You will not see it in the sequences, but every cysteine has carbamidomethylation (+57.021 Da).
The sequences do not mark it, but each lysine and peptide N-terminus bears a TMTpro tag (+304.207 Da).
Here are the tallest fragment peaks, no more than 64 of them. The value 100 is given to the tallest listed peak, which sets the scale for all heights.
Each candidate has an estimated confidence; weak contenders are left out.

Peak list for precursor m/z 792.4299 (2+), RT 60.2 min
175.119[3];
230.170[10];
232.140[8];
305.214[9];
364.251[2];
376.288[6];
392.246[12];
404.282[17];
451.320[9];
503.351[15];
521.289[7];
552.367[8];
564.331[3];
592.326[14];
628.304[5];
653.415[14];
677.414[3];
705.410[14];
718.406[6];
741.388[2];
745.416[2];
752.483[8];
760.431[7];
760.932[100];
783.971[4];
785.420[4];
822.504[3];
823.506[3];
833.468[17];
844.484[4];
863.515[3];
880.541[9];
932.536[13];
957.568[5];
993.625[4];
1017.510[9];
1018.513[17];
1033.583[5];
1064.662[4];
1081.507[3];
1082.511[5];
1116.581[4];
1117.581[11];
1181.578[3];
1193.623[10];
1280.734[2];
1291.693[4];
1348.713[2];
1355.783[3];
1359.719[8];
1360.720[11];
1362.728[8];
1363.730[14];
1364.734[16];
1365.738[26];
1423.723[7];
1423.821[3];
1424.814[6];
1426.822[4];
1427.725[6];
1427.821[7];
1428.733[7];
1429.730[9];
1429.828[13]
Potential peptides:
  VVPSYM(ox)QAVNR, probability 90%
Molecular formula: C63[13C]7H115N17[15N]2O20S; Explained intensity: 13%; Source protein: Importin-4 (IPO4, Q8TEX9); Position in protein: 751-761; Observed mass: 1582.845 Da
Marked peaks: y1 175.12, whole tag 305.21, a1 376.29, b1 404.28, b2 503.35, parent-CH4SO++ 760.43, y9-CH4SO 1017.51, y9 1081.51, y10-CH4SO 1116.58
Probably mixed in: SEAIQVTTK (2+, m/z 792.98): y1 451.32, b2 521.29, y2 552.37, b3 592.33, y3 653.42, b4 705.41, y4 752.48, b5 833.47, y5 880.54, b6 932.54, y6 993.63, b7 1033.58, y7 1064.66

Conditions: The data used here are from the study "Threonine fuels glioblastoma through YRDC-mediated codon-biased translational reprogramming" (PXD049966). The sample analysed here came from Homo sapiens. Recorded for this sample: strain: GSC456; material: glioblastoma stem cells; health: glioblastoma; fraction: 04. Proteolytic enzyme: trypsin. Spectra were acquired by HCD fragmentation; the instrument was Orbitrap Fusion Lumos.